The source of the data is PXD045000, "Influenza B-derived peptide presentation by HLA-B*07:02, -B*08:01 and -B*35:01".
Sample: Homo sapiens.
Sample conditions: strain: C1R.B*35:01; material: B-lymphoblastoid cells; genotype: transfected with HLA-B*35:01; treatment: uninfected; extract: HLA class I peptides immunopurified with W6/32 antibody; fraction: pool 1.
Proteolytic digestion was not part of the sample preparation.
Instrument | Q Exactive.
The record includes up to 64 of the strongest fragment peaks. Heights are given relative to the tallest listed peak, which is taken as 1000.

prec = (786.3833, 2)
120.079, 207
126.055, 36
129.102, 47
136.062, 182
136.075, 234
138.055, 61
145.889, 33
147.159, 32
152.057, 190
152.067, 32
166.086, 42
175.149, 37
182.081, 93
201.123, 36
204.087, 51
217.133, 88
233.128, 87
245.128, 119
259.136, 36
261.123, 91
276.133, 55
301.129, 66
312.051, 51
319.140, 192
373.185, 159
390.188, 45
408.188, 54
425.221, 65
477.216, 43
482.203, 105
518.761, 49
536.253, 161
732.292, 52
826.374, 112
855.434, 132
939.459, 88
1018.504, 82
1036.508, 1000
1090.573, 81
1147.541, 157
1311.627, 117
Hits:
- YPFQPLSSGLYHY: 99%
Precursor error: +4.1 ppm
Explained intensity: 73%
Backbone bonds with an ion: 8 of 12
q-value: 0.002
Protein: Ceramide synthase 5 (CERS5, Q8N5B7)
Position in protein: 178-190
Stretches of unproven order: Y1-P2, S7-L10
Identified fragments: 1036.508 y9, 136.075 imm Y, 120.079 imm F, 319.140 y2, 536.253 b4, 373.185 PFQ internal, 1147.541 y10-NH3, 245.128 PF internal, 1311.627 y11, 826.374 y7, 482.203 y3, 182.081 y1, 261.123 b2, 217.133 PF-CO internal, 939.459 y8, 233.128 a2, 1018.504 y9-H2O, 301.129 y2-H2O, 276.133 FQ internal, 408.188 b3, 518.761 y9 2+, 201.123 LS internal